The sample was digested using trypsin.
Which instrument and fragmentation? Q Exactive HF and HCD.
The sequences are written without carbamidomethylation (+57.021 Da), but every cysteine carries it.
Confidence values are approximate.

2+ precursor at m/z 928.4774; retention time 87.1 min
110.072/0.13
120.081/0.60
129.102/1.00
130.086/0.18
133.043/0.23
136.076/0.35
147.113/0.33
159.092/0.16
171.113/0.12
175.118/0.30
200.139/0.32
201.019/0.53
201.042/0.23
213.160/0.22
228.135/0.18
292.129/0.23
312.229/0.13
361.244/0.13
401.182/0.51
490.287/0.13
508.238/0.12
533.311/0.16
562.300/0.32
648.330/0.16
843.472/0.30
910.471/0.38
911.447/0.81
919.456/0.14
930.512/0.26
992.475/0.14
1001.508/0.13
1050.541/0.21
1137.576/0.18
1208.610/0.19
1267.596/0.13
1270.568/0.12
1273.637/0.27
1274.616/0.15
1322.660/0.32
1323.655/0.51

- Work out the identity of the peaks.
  y1 (147.113), y3 (361.244), y4 (490.287), y9 (1050.541), y10 (1137.576), y11 (1208.610), y12 (1323.655), b5 (533.311), b6 (648.330), b10 (992.475), b12 (1267.596), y1-H2O (129.102), y1-NH3 (130.086), parent-H2O²⁺ (919.456), SGF internal (292.129), imm. F (120.081)

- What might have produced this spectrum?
  KSGFIDASGEFQVETIK 99%

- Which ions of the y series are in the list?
  y1, y3, y4, y9, y10, y11 and y12.

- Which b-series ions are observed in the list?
  b5, b6, b10 and b12.

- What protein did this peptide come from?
  Uncharacterized protein (GEV33_000299, A0A8J6HYD4), residues 67 to 83; it is shared, with other genes numbering 1.

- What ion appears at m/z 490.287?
  The ion y4 gives the peak at m/z 490.287; it corresponds to the last 4 residues (ETIK), charge 1+.